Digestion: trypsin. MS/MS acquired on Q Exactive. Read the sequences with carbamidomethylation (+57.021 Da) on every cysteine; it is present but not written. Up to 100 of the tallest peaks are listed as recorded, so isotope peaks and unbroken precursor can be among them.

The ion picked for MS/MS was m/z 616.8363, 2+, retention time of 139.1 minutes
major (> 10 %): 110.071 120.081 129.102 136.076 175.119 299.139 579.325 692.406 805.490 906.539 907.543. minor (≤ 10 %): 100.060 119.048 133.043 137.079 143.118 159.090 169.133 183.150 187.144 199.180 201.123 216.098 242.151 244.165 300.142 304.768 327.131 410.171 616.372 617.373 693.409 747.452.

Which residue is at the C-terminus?
It is arginine (R).

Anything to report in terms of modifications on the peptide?
No modification to report.

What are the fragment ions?
| m/z | ion |
|---|---|
| 175.119 | y1 |
| 579.325 | y4 |
| 692.406 | y5 |
| 805.490 | y6 |
| 906.539 | y7 |
| 327.131 | b2 |
| 410.171 | b3-H2O |
| 299.139 | a2 |
| 242.151 | internal-IQ |
| 136.076 | Y immonium |
| 137.079 | Y immonium 13C |
| 300.142 | a2 13C |
| 693.409 | y5 13C |
| 907.543 | y7 13C |

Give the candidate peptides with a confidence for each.
1) YYTIIQLYR (secure, 99%)

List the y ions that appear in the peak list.
y1, y4, y5, y6 and y7.

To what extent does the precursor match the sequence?
The mass error is -1.7 ppm, as the calculated m/z is 616.8373.

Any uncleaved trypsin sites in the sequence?
No missed cleavages.